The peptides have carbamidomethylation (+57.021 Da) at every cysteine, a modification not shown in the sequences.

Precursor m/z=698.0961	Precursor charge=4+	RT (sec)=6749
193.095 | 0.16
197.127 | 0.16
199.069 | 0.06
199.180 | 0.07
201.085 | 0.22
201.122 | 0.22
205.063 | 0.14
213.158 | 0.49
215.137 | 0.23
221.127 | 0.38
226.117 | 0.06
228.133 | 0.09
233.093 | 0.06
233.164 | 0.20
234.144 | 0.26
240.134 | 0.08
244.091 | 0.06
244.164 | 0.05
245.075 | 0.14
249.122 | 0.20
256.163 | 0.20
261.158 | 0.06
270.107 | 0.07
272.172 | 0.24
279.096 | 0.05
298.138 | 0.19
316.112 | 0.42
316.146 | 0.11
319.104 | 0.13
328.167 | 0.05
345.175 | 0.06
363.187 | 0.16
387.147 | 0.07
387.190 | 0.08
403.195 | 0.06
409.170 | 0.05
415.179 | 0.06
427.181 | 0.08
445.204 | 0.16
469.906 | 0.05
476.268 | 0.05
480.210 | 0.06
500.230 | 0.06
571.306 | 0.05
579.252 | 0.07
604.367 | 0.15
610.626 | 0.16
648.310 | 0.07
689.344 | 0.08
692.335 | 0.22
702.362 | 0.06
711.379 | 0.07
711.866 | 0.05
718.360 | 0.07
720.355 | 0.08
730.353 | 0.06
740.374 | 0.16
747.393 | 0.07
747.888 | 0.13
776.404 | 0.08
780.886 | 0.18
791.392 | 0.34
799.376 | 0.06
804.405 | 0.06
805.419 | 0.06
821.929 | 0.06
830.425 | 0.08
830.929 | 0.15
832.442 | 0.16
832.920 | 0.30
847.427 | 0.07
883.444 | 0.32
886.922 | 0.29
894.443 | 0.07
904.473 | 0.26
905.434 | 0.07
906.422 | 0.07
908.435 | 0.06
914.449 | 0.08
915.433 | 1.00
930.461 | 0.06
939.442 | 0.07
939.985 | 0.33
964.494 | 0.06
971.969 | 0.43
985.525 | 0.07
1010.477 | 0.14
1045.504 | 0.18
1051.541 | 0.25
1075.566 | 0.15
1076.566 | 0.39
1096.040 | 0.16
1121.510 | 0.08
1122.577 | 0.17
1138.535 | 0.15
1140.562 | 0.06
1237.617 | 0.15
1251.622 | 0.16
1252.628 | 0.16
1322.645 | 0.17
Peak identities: y2 234.144 | y3 363.187 | y4 476.268 | y5 604.367 | y7 776.404 | y8 939.442 | y9 1010.477 | y10 1138.535 | y11 1251.622 | y12 1322.645 | y13 2+ 730.353 | y14 2+ 780.886 | y16 2+ 886.922 | y17 2+ 915.433 | y17 3+ 610.626 | y18 2+ 971.969 | y18 3+ 648.310 | y19 2+ 1045.504 | y20 2+ 1096.040 | b3 256.163 | b5 500.230 | b8 847.427 | y3-H2O 345.175 | y6-NH3 702.362 | y10-NH3 1121.510 | y17-H2O 2+ 906.422 | precursor 3+ 930.461 | int GPD 270.107 | int DVT-H2O 298.138 | int AED 316.112 | int DVT 316.146 | int AAED 387.147 | int AEDV 415.179 | y11 isotope 1252.628
Assignment: LAAEDVTFIGPDTHAIQAM(+31.99)GDKIESK
P(correct): 0.90
PTMs: dioxidation on M19 | Chemical formula: C120H193N31O43S | Precursor mass error: -1.3 ppm | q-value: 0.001 | Protein: Propionyl-CoA carboxylase alpha chain, mitochondrial (Pcca, Q91ZA3) | Protein positions: 152-177 | Organism: Mus musculus | Observed mass: 2788.355 Da | Residues whose order the peaks leave open: L1-A3, E4-D5, P11-D12, G20-D21, S25-K26

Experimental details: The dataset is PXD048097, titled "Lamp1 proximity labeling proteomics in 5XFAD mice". The specimen is from Mus musculus. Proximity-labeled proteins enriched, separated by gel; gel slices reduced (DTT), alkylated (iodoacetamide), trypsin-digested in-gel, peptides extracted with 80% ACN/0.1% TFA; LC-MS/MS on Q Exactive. Conditions of this sample: treatment: proximity labeling with Lamp1 bait. Digestion: trypsin. Tandem mass spectra were obtained on Q Exactive by means of HCD fragmentation.